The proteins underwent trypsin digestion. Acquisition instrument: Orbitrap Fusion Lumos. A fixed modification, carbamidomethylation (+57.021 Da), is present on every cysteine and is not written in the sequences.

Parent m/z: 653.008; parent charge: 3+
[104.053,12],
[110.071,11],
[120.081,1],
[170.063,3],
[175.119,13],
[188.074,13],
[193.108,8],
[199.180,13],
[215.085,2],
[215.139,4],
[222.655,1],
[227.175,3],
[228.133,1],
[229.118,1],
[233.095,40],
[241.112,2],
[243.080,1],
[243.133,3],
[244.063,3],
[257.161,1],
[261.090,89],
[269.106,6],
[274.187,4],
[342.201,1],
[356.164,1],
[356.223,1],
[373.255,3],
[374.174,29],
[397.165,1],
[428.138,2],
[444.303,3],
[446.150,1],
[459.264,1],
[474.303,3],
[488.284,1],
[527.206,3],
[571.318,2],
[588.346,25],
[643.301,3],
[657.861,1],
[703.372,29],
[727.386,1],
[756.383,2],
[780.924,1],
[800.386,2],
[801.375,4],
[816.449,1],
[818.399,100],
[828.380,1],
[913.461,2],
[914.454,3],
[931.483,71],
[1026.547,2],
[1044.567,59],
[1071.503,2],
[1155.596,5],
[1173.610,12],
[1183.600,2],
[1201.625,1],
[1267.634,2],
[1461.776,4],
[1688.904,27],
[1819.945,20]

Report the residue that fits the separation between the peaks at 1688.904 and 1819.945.
Peak-to-peak difference 131.041; matches methionine (M), residue mass 131.040.

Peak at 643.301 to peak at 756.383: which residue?
The spacing comes out at 113.082. That corresponds to leucine or isoleucine (L/I), residue mass 113.084.

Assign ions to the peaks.
mz,ion
175.119,y(1)
444.303,y(3)
222.655,y(3)++
1201.625,y(11)
657.861,y(12)++
1461.776,y(13)
780.924,y(14)++
816.449,y(15)++
1688.904,y(16)
1819.945,y(17)
269.106,b(2)
397.165,b(4)
643.301,b(6)
756.383,b(7)
727.386,y(7)-NH3
241.112,a(2)
104.053,immonium M
110.071,immonium H
120.081,immonium F

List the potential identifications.
HMGAVFLLSQEAGGDLRR, high, 99%

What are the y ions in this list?
y1, y3, y11, y12, y13, y14, y15, y16 and y17.